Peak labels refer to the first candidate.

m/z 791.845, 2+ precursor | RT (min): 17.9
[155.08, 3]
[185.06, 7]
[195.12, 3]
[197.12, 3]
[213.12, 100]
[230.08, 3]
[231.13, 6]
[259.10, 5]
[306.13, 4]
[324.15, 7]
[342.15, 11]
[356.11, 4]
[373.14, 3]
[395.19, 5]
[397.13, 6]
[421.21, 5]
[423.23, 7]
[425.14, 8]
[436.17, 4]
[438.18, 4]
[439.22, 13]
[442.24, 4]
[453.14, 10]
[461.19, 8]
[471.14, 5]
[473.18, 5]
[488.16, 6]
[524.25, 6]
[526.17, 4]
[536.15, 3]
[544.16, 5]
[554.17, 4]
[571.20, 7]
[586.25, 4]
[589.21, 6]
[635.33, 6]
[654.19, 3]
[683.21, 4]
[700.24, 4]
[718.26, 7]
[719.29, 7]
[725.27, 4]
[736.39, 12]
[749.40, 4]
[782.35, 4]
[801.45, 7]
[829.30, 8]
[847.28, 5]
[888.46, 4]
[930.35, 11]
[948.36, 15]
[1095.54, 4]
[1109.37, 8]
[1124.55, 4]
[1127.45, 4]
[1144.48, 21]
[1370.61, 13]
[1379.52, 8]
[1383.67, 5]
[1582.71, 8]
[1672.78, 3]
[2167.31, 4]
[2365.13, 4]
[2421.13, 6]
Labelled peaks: y2 213.12; y4 439.22; y6 635.33; y7 736.39; y10 1095.54; b2 230.08; b4 488.16; b5 589.21; b6 718.26; b7 847.28; b8 948.36; b10 1144.48; b12 1370.61; y3-H2O 324.15; y4-H2O 421.21; b4-NH3 471.14; b5-H2O 571.20; b6-H2O 700.24; b7-H2O 829.30; b8-H2O 930.35; b10-NH3 1127.45; int. EE 259.10; int. PVPE 423.23; int. TEET 461.19
Rank 1: DNEETEETPVPEPP (99%)
Molecular formula: C66H99N15O30
Share of listed intensity explained: 59%
Bond coverage: 8 of 13
Source protein: Transmembrane protein 185A (TMEM185A, Q8NFB2)
Precursor neutral mass: 1581.675 Da

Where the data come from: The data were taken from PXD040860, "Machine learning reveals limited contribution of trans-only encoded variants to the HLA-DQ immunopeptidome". The sample was prepared from Homo sapiens. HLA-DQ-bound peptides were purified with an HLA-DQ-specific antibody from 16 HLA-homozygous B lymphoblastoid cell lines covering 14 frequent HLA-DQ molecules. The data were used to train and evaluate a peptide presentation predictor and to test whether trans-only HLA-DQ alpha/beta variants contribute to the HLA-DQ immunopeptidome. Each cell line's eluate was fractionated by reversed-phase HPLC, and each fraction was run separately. Sample conditions: run type: fraction series; strain: IHW09031; material: HLA-homozygous B lymphoblastoid cells; medium: RPMI with 15% fetal bovine serum and sodium pyruvate; extract: HLA-DQ-bound peptides (SPVL3 antibody affinity eluate); fraction: RP-HPLC fraction 18. Protease: none. The mass spectrometer was TripleTOF 5600.